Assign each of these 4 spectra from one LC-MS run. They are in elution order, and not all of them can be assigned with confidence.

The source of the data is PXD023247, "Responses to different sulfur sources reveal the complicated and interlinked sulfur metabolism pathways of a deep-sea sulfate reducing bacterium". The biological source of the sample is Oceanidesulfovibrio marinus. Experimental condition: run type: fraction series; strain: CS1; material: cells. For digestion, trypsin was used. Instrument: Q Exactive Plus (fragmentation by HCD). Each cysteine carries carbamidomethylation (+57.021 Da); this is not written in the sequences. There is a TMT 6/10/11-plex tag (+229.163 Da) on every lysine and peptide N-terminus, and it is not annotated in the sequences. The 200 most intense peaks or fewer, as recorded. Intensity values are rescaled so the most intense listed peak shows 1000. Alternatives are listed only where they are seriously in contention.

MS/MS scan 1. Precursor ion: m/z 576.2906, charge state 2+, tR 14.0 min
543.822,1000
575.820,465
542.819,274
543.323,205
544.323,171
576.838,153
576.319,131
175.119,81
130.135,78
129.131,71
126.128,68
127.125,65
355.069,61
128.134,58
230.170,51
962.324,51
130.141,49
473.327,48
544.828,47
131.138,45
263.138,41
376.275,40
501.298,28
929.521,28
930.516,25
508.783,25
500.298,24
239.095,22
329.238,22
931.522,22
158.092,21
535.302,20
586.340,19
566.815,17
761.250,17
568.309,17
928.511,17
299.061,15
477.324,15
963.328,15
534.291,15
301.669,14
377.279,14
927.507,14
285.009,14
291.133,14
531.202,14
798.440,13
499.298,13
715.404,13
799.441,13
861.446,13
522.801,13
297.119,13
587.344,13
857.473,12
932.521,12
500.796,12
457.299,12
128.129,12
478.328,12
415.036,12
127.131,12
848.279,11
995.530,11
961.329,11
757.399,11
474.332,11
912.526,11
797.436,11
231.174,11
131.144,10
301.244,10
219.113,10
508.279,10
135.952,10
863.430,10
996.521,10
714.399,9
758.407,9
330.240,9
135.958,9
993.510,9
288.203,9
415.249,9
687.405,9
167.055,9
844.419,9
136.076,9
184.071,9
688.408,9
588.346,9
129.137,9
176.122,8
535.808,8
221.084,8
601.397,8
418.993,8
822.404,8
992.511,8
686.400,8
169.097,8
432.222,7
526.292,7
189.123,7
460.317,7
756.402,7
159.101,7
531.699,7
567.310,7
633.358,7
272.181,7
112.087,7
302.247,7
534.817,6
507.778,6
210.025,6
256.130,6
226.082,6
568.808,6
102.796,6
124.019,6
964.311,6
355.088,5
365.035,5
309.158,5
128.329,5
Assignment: unidentified
Precursor neutral mass: 1150.567 Da

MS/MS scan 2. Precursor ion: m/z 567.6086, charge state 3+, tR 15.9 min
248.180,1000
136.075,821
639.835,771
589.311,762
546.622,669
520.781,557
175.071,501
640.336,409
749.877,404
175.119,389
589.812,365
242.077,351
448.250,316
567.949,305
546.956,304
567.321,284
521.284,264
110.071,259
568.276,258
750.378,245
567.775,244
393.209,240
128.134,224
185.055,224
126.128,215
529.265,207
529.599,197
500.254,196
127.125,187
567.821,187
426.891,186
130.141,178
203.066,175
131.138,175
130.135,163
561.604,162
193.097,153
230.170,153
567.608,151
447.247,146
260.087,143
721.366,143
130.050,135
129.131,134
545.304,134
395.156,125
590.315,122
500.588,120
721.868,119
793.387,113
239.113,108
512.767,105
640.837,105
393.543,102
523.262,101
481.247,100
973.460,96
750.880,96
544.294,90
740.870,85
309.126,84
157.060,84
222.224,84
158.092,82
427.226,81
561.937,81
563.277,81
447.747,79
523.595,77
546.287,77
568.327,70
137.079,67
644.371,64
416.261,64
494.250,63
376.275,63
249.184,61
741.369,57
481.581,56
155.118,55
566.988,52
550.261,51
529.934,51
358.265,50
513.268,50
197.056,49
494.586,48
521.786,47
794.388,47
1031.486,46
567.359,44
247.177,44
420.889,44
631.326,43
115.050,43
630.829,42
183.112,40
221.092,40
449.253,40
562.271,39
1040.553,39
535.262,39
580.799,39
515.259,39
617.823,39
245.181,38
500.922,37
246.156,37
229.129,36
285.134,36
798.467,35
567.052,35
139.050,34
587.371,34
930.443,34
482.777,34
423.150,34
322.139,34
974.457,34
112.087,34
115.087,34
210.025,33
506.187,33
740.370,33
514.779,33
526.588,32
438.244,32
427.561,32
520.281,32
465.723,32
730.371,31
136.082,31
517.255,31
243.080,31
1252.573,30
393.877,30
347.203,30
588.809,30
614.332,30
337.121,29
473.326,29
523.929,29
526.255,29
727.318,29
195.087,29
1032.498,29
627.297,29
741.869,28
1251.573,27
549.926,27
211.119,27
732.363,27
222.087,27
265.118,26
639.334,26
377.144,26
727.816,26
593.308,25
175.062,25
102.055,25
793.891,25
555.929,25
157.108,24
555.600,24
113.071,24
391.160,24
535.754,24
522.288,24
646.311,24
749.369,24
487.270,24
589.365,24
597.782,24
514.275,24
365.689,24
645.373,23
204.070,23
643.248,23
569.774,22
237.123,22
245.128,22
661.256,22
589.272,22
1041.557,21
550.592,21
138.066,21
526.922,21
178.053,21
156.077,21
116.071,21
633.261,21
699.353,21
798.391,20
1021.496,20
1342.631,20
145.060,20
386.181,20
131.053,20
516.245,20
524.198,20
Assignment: DSGYTHFTDTTAR - 35%
Precursor neutral mass: 1699.804 Da
Matched peaks: 136.075 imm. Y, 175.119 y1, 448.250 y4, 110.071 imm. H, 128.134 reporter ion, 126.128 reporter ion, 127.125 reporter ion, 130.141 reporter ion, 131.138 reporter ion, 130.135 reporter ion, 561.604 precursor-H2O 3+, 230.170 cleaved tag, 567.608 precursor 3+, 129.131 reporter ion, 793.387 y7-H2O, 158.092 y1-NH3, 561.937 precursor-H2O 3+ isotope, 563.277 y5, 137.079 imm. Y isotope, 794.388 y7-H2O isotope, 1031.486 y9-H2O, 449.253 y4 isotope, 562.271 precursor-H2O 3+ 2nd isotope, 246.156 y2, 229.129 y2-NH3, 930.443 y8-H2O, 112.087 imm. R-NH3, 465.723 y8-H2O 2+, 1252.573 y11-H2O isotope, 347.203 y3, 1032.498 y9-H2O isotope, 1251.573 y11-H2O, 157.108 y1-H2O, 646.311 y6-H2O, 597.782 y10-H2O 2+, 569.774 b8 2+, 516.245 y9-H2O 2+

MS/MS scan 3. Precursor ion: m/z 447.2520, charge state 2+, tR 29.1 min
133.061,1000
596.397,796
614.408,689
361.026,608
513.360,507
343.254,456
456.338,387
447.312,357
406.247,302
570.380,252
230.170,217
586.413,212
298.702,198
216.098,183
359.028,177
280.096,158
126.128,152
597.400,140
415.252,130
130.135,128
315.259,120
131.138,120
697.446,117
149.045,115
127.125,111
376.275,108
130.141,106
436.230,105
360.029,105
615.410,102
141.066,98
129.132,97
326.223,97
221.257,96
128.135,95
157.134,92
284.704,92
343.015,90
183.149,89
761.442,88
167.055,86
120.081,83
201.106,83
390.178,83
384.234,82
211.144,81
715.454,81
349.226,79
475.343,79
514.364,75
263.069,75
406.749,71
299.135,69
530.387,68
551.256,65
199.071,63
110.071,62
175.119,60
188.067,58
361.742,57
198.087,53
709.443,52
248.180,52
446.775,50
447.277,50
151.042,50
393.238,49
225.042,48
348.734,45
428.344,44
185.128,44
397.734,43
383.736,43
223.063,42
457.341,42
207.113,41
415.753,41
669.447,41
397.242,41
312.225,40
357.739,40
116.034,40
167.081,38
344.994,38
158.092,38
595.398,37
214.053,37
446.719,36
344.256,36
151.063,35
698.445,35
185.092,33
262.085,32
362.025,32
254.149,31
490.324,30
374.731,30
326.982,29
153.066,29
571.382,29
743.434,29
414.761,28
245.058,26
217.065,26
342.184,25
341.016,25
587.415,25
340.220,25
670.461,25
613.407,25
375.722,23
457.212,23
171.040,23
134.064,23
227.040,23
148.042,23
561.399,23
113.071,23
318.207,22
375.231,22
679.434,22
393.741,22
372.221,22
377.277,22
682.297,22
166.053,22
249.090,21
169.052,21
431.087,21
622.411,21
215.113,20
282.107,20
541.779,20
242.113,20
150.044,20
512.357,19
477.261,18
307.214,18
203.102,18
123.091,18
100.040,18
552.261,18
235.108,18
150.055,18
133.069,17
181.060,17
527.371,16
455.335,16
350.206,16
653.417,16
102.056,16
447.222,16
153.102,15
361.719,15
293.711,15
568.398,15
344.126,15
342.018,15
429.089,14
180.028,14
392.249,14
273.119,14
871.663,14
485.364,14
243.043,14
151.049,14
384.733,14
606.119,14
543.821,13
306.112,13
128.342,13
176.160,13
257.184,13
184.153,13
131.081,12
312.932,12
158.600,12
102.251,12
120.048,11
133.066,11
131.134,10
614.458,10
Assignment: none found
Precursor neutral mass: 892.489 Da

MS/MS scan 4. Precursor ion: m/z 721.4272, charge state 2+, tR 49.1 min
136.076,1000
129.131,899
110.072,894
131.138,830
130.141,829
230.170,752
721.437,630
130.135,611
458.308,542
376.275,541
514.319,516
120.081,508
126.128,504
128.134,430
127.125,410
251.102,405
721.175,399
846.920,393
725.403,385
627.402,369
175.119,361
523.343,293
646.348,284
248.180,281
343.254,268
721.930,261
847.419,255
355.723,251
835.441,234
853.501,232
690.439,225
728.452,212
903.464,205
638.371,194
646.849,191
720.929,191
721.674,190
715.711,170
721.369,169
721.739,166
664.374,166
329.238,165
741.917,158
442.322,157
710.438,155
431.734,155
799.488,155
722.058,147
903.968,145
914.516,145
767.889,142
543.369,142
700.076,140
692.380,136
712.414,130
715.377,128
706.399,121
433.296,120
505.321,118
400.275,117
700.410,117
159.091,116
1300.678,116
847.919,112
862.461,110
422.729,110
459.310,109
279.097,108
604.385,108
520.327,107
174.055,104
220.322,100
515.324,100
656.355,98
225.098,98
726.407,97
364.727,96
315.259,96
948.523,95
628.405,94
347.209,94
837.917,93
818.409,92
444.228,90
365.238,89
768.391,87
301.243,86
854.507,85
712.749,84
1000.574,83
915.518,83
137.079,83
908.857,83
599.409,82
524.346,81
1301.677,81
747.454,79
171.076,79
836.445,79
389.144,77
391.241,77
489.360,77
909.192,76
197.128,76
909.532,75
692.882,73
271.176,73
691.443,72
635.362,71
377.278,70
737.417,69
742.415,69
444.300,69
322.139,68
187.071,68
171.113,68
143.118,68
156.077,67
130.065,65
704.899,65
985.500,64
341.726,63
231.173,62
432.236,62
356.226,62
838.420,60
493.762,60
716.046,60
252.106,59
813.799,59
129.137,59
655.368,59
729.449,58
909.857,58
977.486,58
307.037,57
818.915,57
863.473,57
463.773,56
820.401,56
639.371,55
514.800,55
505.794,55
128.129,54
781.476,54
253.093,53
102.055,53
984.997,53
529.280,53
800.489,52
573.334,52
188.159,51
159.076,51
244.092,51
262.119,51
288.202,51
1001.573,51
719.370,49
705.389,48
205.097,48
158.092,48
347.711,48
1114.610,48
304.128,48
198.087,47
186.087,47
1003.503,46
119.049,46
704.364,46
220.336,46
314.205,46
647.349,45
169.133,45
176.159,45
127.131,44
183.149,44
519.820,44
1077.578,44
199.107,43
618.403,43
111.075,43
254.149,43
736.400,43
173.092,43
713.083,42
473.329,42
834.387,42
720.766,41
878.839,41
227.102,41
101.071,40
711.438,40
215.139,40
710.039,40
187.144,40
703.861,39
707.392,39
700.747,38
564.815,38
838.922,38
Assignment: no reliable match
Precursor neutral mass: 1440.840 Da